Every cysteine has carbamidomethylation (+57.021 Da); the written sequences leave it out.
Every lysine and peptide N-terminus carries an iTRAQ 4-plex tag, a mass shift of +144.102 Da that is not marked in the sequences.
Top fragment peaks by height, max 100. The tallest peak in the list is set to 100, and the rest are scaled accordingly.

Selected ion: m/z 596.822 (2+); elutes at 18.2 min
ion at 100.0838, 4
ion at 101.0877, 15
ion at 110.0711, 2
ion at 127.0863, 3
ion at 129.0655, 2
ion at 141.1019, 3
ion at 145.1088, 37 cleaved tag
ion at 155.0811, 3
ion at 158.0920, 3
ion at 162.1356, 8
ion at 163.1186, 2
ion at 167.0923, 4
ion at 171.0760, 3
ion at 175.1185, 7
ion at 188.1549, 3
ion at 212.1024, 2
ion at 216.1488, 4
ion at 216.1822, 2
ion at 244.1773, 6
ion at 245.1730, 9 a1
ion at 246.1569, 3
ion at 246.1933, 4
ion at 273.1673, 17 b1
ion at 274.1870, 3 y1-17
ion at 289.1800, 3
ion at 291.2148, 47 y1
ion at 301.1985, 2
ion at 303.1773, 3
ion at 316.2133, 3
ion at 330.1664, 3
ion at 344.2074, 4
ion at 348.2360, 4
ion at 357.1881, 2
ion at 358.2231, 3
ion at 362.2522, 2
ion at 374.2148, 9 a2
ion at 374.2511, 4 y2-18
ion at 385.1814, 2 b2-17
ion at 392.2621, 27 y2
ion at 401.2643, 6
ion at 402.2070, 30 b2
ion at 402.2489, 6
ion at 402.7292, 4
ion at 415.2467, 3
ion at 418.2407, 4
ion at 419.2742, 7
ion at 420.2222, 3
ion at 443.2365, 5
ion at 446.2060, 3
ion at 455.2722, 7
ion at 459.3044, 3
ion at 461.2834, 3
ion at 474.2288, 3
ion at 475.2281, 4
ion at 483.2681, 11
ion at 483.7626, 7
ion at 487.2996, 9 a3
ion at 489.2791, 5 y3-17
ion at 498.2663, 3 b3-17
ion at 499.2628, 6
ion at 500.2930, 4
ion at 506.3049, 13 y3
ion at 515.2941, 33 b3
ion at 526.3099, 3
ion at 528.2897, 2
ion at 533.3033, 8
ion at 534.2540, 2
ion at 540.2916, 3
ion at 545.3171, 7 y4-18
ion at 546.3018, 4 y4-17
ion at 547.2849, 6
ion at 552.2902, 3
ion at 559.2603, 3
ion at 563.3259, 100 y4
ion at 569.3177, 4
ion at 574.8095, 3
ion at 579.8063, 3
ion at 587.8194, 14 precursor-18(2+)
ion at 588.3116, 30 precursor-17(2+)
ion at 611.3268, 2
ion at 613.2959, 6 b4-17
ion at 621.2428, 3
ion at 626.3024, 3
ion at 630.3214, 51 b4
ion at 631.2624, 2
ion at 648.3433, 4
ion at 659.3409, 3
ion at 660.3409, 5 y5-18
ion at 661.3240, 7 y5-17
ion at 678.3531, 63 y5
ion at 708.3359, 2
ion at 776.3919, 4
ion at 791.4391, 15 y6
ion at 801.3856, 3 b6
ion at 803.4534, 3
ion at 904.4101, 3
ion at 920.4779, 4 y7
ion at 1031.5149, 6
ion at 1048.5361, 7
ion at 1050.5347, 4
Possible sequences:
1. QELN[Deamidated]GNTK (confident, 99%)
Formula: C44[13C]6H85N13[15N]2O18 | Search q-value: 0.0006 | Species: Homo sapiens | Order not shown by the fragments: none

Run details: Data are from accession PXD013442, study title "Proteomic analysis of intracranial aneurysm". The sample was obtained from Homo sapiens. The sample: material: brain vessel tissue; groups in itraq mix: control and three intracranial aneurysm subgroups (pooled). Proteolysis: trypsin. Peptides were fragmented with HCD and the spectra were recorded on LTQ Orbitrap.